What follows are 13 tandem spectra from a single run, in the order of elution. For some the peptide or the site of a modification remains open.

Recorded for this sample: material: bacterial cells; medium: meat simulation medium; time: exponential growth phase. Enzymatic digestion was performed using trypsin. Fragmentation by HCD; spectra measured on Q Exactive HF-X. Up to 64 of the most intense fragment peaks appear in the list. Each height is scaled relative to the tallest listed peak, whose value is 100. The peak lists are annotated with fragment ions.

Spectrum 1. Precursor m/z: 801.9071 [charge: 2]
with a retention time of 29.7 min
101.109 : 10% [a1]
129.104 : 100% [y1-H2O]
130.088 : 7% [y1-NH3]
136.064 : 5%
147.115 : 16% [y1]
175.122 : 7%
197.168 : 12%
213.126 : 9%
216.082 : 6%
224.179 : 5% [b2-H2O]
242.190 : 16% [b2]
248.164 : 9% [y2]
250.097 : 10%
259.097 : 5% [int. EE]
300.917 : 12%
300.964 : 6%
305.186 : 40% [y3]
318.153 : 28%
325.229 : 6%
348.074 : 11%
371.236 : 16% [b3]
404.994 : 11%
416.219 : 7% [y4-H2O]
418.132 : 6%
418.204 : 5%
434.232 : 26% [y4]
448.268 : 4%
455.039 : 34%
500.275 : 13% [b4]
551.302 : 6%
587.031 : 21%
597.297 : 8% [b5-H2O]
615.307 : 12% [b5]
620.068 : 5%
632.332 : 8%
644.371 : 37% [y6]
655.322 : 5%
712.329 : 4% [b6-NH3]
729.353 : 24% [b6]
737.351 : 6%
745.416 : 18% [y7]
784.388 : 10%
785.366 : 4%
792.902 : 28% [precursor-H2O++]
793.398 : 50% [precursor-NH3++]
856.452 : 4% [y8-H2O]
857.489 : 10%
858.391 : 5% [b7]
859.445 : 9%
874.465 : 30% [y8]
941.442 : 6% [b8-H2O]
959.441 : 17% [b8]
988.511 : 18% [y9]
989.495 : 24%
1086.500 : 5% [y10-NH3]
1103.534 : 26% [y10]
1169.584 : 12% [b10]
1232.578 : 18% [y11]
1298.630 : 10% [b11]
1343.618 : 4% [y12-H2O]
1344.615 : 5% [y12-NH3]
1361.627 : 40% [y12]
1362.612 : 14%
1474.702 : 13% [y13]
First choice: KIEEN(+0.98)NETPIEGTK
Est. probability: 65%
Alternatives: KIEENN(+0.98)ETPIEGTK (prob. 35%)
Measured neutral mass: 1601.800 Da

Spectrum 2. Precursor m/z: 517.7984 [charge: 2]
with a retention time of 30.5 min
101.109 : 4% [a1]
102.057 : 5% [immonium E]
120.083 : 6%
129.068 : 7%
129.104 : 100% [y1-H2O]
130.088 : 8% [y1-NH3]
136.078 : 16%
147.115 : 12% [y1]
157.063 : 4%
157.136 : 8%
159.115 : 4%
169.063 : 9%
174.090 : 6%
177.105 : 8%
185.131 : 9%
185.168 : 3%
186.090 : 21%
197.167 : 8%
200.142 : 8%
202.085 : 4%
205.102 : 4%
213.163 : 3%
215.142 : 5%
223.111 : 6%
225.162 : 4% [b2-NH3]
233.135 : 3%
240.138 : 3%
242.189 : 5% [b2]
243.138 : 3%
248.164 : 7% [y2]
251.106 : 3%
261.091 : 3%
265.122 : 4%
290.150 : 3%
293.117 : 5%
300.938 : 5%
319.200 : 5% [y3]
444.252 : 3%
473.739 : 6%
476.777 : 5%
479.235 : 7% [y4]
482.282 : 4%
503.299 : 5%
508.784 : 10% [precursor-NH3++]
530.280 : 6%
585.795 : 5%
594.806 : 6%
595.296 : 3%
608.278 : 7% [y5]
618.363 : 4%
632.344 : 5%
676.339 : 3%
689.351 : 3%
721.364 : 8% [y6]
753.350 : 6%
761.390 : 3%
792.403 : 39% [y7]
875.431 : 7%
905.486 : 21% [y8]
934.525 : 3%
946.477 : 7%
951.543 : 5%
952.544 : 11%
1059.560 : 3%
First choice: KLALEC(+57.02)ATK isolated at M+1
Est. probability: 99%
Matched intensity: 47%
Backbone bonds with an ion: 8 of 8
Measured neutral mass: 1033.582 Da (M+1 peak)

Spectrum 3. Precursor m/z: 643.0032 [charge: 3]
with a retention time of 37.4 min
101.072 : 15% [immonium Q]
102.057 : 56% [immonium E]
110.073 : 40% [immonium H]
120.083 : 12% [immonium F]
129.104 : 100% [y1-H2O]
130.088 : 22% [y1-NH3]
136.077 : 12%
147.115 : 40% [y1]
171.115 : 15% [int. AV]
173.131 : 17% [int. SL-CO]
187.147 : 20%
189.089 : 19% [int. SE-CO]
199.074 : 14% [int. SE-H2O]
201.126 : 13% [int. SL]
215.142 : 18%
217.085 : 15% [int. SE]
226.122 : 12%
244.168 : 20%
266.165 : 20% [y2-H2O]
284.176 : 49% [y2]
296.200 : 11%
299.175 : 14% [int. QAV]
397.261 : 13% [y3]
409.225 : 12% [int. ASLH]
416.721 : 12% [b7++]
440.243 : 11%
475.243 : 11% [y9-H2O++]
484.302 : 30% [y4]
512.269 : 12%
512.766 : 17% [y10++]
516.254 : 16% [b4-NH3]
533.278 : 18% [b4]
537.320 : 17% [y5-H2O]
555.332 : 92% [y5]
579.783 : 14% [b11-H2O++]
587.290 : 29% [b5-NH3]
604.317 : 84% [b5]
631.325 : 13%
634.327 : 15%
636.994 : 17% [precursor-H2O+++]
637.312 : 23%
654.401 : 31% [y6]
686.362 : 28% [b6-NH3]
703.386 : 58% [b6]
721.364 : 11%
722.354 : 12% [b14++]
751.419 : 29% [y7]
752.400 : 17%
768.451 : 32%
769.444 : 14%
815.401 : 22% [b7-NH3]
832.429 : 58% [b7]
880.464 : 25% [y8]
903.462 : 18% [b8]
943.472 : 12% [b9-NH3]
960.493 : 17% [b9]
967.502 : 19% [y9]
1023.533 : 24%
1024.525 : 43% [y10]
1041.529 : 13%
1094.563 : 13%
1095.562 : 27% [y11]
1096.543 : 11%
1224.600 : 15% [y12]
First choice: KFEQAVEAGSEN(-17.03)VASLHK
Est. probability: 70%
Measured neutral mass: 1925.988 Da

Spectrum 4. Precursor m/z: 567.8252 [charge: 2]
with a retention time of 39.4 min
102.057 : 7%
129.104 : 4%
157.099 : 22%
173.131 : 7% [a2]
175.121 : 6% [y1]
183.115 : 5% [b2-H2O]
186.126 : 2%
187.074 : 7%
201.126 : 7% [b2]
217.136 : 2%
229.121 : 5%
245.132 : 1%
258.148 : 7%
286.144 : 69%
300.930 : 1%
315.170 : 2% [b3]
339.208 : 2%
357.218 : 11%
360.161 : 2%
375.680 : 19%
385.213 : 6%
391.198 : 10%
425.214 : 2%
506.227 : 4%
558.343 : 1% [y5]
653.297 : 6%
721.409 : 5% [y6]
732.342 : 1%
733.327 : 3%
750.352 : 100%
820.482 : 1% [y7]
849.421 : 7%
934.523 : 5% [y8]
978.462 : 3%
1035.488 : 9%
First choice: TVNVYVQGVR
Est. probability: 90%
Matched intensity: 11%
Backbone bonds with an ion: 5 of 9
Measured neutral mass: 1133.636 Da
Termini: one end was not made by the enzyme

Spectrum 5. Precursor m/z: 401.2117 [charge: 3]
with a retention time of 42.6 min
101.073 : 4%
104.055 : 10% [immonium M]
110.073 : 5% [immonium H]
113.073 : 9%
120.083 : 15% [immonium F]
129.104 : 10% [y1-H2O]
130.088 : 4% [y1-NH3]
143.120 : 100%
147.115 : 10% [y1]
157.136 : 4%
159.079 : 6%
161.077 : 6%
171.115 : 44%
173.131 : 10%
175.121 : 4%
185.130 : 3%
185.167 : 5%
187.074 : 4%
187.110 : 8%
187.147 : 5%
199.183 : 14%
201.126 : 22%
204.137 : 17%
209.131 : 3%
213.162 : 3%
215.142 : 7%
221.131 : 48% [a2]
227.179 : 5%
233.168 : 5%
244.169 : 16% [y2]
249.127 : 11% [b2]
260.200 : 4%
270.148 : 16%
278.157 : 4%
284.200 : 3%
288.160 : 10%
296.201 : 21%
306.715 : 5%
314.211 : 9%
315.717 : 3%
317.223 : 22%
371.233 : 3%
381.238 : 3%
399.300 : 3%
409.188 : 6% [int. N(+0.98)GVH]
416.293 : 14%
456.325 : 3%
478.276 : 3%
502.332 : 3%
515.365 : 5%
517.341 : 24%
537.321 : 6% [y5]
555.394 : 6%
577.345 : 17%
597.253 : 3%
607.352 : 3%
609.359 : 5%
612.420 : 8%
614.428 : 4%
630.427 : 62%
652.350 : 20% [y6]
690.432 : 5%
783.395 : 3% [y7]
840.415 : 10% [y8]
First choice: TFLGMN(+0.98)GVHPK
Est. probability: 95%
Matched intensity: 24%
Backbone bonds with an ion: 7 of 10
Measured neutral mass: 1200.613 Da

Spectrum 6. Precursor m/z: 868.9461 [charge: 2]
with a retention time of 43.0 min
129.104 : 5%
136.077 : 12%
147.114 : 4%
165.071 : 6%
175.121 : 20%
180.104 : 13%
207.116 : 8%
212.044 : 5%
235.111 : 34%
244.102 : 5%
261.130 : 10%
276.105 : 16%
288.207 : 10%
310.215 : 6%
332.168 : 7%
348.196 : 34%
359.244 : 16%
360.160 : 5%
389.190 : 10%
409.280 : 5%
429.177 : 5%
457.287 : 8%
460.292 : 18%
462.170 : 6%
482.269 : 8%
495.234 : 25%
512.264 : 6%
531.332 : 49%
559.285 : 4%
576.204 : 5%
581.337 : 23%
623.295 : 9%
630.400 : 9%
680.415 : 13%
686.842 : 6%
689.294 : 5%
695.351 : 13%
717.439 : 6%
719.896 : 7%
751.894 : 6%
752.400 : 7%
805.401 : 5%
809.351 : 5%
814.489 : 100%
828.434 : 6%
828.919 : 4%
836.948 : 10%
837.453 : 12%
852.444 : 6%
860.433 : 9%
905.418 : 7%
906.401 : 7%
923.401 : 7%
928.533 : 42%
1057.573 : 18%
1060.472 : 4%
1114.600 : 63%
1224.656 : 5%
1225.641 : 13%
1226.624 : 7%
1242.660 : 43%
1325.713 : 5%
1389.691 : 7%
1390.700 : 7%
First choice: no confident match
Measured neutral mass: 1735.878 Da

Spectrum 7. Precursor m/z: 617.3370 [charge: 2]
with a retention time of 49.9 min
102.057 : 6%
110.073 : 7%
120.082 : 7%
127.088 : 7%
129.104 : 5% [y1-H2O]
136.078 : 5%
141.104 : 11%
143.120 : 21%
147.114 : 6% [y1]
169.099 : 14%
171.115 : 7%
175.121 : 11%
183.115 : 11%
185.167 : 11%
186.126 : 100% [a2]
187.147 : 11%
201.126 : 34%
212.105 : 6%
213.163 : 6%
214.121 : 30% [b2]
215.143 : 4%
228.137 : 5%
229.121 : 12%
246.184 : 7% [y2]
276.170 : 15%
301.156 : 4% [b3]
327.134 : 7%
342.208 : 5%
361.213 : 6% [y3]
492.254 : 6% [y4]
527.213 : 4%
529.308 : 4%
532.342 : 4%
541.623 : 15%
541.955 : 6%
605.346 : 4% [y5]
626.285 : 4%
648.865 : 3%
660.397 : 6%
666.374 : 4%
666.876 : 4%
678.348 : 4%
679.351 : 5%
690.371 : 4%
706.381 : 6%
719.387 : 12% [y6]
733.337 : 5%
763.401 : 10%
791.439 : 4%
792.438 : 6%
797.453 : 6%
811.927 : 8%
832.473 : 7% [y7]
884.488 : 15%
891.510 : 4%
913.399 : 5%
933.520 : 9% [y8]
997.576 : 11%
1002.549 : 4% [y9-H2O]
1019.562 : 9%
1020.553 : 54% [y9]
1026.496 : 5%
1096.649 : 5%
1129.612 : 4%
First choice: NVSTINLMN(+0.98)VK
Est. probability: 99%
Matched intensity: 39%
Backbone bonds with an ion: 9 of 10
Measured neutral mass: 1232.659 Da

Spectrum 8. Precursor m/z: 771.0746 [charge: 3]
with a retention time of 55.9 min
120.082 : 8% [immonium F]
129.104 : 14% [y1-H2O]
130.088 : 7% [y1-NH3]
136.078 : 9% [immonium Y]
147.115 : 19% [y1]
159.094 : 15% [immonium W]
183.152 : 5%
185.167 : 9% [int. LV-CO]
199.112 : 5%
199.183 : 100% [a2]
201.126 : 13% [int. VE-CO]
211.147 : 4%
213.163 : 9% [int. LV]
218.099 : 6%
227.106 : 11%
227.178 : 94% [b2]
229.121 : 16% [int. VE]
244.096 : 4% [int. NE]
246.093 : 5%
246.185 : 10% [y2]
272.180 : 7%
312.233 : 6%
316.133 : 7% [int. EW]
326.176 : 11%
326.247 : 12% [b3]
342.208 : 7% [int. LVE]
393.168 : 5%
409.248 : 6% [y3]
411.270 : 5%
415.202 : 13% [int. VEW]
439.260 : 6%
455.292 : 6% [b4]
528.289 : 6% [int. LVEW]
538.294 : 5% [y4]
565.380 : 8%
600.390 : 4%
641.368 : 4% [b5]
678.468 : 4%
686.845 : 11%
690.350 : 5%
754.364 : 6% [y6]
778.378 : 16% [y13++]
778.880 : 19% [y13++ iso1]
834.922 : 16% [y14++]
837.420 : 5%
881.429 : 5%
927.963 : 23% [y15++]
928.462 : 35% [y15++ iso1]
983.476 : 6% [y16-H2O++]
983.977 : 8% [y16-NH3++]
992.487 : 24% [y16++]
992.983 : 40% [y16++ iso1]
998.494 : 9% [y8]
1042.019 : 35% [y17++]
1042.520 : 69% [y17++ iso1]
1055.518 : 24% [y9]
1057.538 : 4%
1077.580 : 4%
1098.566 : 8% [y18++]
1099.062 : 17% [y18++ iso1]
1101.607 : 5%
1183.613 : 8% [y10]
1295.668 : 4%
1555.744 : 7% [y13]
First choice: ILVEWINEEKGPFSEEYVK isolated at M+2
Est. probability: 99%
Matched intensity: 85%
Backbone bonds with an ion: 14 of 18
Measured neutral mass: 2310.202 Da (M+2 peak)

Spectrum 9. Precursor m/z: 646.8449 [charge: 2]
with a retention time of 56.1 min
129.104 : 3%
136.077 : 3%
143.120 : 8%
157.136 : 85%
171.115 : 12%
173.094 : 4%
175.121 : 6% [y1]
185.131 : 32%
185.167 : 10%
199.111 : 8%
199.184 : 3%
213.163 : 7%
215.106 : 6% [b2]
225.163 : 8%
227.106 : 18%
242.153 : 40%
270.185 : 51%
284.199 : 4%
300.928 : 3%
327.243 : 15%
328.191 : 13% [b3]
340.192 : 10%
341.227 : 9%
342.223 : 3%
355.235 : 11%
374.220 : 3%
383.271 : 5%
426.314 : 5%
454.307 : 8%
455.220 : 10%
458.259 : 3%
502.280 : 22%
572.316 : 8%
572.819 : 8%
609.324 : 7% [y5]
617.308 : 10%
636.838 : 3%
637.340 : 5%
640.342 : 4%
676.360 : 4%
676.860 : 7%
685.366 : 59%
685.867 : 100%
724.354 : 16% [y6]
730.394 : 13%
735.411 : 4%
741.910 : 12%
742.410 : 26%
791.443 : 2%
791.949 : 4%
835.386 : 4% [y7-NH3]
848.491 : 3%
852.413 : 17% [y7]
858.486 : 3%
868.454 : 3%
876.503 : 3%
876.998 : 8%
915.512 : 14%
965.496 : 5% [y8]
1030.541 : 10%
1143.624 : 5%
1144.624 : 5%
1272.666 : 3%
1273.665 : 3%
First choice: VDLLQN(+0.98)GVMFR
Est. probability: 90%
Matched intensity: 9%
Backbone bonds with an ion: 6 of 10
Measured neutral mass: 1291.675 Da

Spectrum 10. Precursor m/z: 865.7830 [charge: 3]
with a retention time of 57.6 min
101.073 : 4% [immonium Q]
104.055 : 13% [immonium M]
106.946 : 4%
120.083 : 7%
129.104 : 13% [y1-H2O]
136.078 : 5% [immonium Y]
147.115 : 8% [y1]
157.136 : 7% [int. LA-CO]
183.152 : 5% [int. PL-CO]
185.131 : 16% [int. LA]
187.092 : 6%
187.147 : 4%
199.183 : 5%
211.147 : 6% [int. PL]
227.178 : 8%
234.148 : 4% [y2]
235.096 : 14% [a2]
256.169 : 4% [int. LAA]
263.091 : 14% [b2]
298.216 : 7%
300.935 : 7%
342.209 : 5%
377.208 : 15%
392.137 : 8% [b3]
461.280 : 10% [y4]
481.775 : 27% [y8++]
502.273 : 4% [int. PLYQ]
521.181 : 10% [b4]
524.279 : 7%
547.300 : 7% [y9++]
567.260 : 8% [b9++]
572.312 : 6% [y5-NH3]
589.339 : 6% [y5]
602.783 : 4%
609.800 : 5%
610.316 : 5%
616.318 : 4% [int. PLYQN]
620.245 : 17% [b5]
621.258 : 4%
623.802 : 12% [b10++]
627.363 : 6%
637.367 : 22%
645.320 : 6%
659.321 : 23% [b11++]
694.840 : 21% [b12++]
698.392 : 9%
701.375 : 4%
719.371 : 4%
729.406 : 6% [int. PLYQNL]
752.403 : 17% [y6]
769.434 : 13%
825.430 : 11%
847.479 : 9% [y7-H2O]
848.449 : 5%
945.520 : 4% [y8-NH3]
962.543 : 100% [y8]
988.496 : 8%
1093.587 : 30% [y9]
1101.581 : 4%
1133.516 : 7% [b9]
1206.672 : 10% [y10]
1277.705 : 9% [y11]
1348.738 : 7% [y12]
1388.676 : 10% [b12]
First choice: MMEEVKEQQLAAIMPLYQNLSK isolated at M+1
Est. probability: 99%
Matched intensity: 72%
Backbone bonds with an ion: 15 of 21
Measured neutral mass: 2594.327 Da (M+1 peak)

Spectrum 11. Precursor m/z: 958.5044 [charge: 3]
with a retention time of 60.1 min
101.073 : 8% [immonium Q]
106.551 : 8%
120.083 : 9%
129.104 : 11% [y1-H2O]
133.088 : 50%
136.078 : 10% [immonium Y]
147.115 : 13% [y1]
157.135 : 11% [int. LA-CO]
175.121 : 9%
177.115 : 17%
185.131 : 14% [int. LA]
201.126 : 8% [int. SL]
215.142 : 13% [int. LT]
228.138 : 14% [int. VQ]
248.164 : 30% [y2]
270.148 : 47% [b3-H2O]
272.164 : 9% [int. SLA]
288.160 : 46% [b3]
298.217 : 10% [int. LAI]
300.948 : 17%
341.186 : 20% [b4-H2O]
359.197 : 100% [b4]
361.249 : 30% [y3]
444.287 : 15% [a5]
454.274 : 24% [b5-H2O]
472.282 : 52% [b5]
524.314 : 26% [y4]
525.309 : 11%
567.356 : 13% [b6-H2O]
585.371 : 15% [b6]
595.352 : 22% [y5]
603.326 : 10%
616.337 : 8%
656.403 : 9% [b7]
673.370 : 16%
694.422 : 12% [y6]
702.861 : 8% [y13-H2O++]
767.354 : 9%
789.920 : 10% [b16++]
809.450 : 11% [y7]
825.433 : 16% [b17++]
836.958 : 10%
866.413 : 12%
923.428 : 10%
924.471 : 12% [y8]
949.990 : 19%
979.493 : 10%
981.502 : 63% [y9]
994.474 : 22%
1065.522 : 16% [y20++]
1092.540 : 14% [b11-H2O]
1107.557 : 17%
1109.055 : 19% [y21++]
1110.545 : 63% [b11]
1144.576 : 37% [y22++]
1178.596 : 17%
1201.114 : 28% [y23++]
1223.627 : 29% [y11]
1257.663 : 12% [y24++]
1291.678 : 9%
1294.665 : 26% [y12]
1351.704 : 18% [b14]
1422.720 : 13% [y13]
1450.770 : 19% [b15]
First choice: SSLAILASDDHAGLVQAIEGDDVAYLTK isolated at M+1
Est. probability: 99%
Matched intensity: 77%
Backbone bonds with an ion: 20 of 27
Measured neutral mass: 2872.491 Da (M+1 peak)

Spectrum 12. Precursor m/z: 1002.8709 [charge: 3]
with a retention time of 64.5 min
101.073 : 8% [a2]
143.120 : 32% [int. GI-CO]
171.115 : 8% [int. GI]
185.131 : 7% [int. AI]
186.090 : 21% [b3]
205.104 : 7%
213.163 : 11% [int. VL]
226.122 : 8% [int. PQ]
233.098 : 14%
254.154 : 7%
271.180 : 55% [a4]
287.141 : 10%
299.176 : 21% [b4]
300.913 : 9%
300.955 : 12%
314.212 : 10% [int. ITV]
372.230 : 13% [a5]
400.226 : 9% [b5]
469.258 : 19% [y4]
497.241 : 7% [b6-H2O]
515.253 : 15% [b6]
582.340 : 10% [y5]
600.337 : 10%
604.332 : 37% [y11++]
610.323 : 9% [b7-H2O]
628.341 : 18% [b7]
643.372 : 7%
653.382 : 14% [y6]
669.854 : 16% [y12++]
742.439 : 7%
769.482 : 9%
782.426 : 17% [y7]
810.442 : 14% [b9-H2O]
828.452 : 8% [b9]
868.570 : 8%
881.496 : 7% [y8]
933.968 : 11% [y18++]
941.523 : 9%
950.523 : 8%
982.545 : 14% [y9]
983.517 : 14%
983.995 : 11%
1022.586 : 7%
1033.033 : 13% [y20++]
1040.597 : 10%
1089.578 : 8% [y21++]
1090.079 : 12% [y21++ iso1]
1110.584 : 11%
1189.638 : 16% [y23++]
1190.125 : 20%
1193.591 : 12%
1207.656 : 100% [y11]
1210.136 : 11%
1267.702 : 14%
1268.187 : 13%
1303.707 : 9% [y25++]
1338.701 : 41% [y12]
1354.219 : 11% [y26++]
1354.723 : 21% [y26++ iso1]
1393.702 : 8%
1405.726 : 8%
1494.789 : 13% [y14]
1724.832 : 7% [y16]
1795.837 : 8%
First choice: GAGITDITVLVVAADDGVMPQTVEAINHAK isolated at M+1
Est. probability: 99%
Matched intensity: 72%
Backbone bonds with an ion: 18 of 29
Measured neutral mass: 3005.591 Da (M+1 peak)

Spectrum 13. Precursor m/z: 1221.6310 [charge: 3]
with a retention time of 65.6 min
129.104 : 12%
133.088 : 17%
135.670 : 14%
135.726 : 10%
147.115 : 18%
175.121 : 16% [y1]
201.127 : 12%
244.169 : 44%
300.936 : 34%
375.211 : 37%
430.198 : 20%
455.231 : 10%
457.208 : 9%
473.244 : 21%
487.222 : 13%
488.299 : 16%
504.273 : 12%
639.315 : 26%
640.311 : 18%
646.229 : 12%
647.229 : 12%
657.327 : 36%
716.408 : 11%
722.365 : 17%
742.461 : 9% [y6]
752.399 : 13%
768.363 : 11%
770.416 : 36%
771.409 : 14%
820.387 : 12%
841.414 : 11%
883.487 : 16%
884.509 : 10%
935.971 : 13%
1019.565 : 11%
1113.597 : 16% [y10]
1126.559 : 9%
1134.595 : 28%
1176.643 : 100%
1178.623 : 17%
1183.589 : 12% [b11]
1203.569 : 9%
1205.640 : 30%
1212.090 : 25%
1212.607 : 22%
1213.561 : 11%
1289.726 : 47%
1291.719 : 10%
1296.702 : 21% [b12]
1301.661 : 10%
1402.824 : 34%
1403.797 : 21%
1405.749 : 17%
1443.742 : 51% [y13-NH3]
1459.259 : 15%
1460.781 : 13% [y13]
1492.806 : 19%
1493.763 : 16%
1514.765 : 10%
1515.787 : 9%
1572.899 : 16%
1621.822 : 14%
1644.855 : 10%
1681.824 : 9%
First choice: TLLEFAGSHINLPEDTEM(+15.99)SVTFVDNAAIQVINR isolated at M+2
Est. probability: 25%
Measured neutral mass: 3661.871 Da (M+2 peak)